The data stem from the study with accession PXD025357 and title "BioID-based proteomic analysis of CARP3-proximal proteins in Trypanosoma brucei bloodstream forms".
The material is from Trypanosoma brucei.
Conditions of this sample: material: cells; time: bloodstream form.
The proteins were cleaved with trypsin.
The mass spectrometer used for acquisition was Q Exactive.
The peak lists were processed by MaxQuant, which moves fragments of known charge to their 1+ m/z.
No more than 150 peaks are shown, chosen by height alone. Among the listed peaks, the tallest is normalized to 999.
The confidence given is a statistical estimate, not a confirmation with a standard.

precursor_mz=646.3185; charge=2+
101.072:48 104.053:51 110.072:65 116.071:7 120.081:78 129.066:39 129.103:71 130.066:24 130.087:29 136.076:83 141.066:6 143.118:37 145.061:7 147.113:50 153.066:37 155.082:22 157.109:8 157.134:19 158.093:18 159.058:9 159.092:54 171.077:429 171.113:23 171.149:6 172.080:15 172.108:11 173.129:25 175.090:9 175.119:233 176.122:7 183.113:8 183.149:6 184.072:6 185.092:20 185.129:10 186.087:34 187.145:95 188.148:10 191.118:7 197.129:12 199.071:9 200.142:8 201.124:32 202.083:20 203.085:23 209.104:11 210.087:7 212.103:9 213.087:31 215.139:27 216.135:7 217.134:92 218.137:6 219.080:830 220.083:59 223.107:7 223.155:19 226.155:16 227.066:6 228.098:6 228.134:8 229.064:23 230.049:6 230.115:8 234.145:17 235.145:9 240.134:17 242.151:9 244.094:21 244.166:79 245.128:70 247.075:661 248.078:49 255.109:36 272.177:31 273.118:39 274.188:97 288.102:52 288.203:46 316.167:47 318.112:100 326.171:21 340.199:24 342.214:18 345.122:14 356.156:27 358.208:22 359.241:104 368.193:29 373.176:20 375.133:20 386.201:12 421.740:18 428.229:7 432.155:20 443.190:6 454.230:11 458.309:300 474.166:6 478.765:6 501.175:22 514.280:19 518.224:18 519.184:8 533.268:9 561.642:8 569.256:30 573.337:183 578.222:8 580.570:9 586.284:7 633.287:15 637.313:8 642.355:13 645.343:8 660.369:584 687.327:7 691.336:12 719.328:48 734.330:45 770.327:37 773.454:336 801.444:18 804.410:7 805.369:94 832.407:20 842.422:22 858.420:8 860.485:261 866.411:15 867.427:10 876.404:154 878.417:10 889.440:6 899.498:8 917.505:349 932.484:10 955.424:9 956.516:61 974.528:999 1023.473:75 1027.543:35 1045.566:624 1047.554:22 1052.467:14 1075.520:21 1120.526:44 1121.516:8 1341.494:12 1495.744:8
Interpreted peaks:
  175.12 y1 +R
  288.20 y2 +I
  359.24 y3 +A
  458.31 y4 +V
  573.34 y5 +D
  660.37 y6 +S
  773.45 y7 +L
  860.49 y8 +S
  917.51 y9 +G
  974.53 y10 +G
  1045.57 y11 +A
  247.08 b2 +DM
  318.11 b3 +A
  375.13 b4 +G
  432.16 b5 +G
  519.18 b6 +S
  157.11 y1-H2O
  158.09 y1-NH3
  342.21 y3-NH3
  642.36 y6-H2O
  421.74 y8-H2O^2
  899.50 y9-H2O
  956.52 y10-H2O
  478.77 y10-H2O^2
  514.28 y11-H2O^2
  229.06 b2-H2O
  501.18 b6-H2O
  219.08 a2
  637.31 p-H2O^2
  101.07 AG-CO internal
  129.07 AG internal
  143.12 VA-CO internal
  145.06 GS internal
  157.13 AI-CO internal
  171.11 VA internal
  173.13 SL-CO internal
  175.09 MA-CO internal
  183.11 SL-H2O internal
  184.07 GGS-H2O internal
  185.13 AI internal
  186.09 AGG internal
  201.12 SL internal
  202.08 GGS internal
  203.09 MA internal
  273.12 AGGS internal
  104.05 imm. M
  176.12 y1 isotope
  220.08 a2 isotope
  248.08 b2 isotope
Top candidate: DMAGGSLSDVAIR
How sure: 0.99
Modifications: none
Calculated monoisotopic mass: 1290.6238 Da
Precursor mass error: -1.0 ppm
Explained intensity: 68%
Order taken from the database: D1-M2